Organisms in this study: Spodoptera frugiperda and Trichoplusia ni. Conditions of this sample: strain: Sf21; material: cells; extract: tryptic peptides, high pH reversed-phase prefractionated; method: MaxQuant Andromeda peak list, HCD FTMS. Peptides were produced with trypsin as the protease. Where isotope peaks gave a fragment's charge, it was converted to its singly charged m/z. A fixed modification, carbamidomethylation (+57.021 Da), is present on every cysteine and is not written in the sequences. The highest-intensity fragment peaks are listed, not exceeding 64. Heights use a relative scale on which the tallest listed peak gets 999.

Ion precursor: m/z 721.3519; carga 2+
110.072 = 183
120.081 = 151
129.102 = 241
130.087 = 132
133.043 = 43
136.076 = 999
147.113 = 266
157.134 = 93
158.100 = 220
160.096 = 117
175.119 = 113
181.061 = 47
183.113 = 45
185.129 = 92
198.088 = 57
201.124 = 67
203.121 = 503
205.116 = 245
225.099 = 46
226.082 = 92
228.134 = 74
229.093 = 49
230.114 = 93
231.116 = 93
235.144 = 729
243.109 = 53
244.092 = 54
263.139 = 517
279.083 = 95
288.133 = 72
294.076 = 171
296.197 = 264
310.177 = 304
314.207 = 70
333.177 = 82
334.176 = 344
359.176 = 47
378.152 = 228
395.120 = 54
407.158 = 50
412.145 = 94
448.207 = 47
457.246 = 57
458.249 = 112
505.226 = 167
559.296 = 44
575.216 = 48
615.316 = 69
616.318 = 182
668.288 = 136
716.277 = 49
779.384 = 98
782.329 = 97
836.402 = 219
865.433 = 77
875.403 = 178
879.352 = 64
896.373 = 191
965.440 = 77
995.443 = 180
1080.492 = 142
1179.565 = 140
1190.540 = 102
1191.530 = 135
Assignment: YVALVNNYGDADK [99%]
PTMs: none | Elemental formula: C64H96N16O22 | Calculated mass: 1440.6885 Da | Mass error: +0.5 ppm | Bonds covered: 10 of 12 | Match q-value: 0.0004 | Observed mass: 1440.689 Da
Fragment ions: 136.08: Y immonium | 235.14: a(2)+ | 263.14: b(2)+ | 334.18: b(3)+ | 147.11: y(1)+ | 129.10: y(1)-H2O+ | 896.37: y(8)+ | 995.44: y(9)+ | 505.23: y(5)+ | 1179.57: y(11)+ | 668.29: y(6)+ | 130.09: y(1)-NH3+ | 782.33: y(7)+ | 157.13: internal AL-CO | 185.13: internal AL | 333.18: y(3)+ | 879.35: y(8)-NH3+ | 244.09: internal GDA | 407.16: internal YGDA | 229.09: internal NN | 448.21: y(4)+